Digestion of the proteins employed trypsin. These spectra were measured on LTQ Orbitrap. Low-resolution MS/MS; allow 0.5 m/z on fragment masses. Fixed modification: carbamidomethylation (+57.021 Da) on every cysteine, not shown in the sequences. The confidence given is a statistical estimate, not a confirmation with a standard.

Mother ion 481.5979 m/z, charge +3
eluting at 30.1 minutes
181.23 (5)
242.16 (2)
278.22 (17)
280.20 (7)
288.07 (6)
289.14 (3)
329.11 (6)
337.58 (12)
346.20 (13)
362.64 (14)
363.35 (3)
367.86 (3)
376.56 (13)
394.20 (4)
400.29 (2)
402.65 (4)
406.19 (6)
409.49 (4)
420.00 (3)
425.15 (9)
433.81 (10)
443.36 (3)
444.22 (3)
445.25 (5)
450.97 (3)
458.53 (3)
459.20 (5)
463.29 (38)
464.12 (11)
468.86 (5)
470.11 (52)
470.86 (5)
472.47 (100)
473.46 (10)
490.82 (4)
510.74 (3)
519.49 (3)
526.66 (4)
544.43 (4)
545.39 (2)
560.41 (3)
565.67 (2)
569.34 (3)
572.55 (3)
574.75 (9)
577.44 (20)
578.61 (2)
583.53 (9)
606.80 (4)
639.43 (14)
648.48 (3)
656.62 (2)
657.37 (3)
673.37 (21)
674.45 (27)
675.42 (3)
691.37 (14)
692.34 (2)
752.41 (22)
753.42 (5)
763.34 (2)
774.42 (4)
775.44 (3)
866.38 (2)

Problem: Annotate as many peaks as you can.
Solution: {"y1 +R[+6.0201]": 181.23, "y2 +P": 278.22, "y3 +Q": 406.19, "y4 +G": 463.29, "y5 +N": 577.44, "y6 +N": 691.37, "y6++": 346.20, "y11++": 648.48, "b5": 639.43, "b6 +L": 752.41, "b6++": 376.56, "b7 +N": 866.38, "b7++": 433.81, "b8++ +N": 490.82, "b9++ +G": 519.49, "b10++ +Q": 583.53, "y6-NH3": 674.45, "b7-H2O++ or b7-NH3++": 425.15, "b10-H2O++ or b10-NH3++": 574.75, "y4 M+1": 464.12, "y5 M+1": 578.61, "y6-NH3 M+1": 675.42, "y6 M+1": 692.34, "b6 M+1": 753.42}

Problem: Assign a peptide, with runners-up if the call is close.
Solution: FK[+6.0201]EDLLNNGQPR[+6.0201] [0.99]

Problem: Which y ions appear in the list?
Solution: y1, y2, y3, y4, y5, y6 and y11.

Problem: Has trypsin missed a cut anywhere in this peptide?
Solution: Zero.

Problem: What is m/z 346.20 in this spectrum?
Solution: The annotation at m/z 346.20 is y6++, which stands for the last 6 residues (NNGQPR), charge 2+.

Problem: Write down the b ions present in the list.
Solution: b5, b6, b7, b8, b9 and b10.